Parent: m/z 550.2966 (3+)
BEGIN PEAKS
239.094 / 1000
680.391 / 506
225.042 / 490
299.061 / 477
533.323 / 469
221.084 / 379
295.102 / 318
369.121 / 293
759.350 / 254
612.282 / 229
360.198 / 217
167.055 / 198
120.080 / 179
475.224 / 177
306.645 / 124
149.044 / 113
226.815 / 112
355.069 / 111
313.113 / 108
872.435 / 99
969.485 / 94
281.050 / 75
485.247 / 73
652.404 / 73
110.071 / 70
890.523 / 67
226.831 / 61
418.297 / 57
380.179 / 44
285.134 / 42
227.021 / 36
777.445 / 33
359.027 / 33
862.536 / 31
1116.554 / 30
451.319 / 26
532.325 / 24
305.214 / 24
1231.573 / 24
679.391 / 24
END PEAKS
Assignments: {"y3": 360.198, "y4": 475.224, "y5": 612.282, "y5(2+)": 306.645, "y6": 759.350, "y6(2+)": 380.179, "y7": 872.435, "y8": 969.485, "y8(2+)": 485.247, "y9": 1116.554, "y10": 1231.573, "b1": 418.297, "b2": 533.323, "b3": 680.391, "b4": 777.445, "b5": 890.523, "a5": 862.536, "internal FH": 285.134, "Imm-H": 110.071, "Imm-F": 120.080, "intact tag": 305.214}
Suggested sequence: [TMTpro]-LDFPLFHDQGR - 99%
Precursor error: -0.9 ppm | Matched intensity: 42% | Bond coverage: 8 of 10 | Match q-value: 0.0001 | Protein: Cytochrome c biogenesis (Thioredoxin) related protein (resA, Q6ML15) | Location: 105-115 | Organism: Bdellovibrio bacteriovorus | Measured neutral mass: 1647.868 Da | Order not fixed by the main ion series: Q9-R11

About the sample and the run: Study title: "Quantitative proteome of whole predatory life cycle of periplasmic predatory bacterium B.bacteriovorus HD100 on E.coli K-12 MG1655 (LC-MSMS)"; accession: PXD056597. Sample: Bdellovibrio bacteriovorus HD100. Sample conditions: strain: HD100 and K-12 MG1655; material: cell pellet; genotype: wild type; medium: Ca/HEPES buffer. Enzyme used for proteolysis: trypsin. Spectra from Orbitrap Fusion Lumos.